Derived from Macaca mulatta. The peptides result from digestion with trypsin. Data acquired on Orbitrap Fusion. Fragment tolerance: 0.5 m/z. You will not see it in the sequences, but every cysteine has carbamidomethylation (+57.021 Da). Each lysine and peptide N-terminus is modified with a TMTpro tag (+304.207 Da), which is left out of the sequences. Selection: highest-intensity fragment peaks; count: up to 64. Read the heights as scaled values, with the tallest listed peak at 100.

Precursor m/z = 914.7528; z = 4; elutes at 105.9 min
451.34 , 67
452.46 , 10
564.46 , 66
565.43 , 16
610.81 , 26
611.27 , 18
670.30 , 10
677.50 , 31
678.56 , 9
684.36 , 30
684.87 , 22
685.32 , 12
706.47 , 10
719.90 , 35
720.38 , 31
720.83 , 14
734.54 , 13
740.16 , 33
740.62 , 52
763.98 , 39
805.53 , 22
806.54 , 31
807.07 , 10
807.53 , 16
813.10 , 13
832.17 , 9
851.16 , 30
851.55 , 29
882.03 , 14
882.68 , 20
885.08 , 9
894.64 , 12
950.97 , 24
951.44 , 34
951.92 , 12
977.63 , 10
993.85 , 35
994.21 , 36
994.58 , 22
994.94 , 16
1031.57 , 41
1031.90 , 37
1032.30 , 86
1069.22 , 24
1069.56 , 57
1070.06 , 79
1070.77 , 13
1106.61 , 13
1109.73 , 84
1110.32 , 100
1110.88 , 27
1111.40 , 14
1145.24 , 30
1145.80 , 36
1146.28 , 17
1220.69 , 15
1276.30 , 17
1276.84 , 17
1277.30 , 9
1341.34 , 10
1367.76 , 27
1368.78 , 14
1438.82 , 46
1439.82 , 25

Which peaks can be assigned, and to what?
  451.34 y1
  452.46 y1 M+1
  564.46 y2
  565.43 y2 M+1
  677.50 y3
  678.56 y3 M+1
  706.47 b4
  740.16 y14+++
  763.98 y15+++
  805.53 b5
  806.54 y4
  813.10 y16+++
  832.17 y17+++
  851.16 y18+++
  882.03 b15++
  951.44 y21+++
  977.63 b7
  994.21 b17-H2O++
  1106.61 b8
  1109.73 y14++
  1145.24 y15++
  1220.69 b10
  1367.76 b11
  1368.78 b11 M+1
  1438.82 b12
  1439.82 b12 M+1

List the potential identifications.
* DATNVGDEGGFAPNILENKEGLELLK [99%]

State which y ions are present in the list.
y1, y2, y3, y4, y14, y15, y16, y17, y18 and y21.

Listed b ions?
b4, b5, b7, b8, b10, b11, b12 and b15.

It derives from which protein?
phosphopyruvate hydratase (ENO1, A0A5F8A477), residues 203 to 228 (shared; other genes: 3).

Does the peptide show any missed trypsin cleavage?
1, after K19.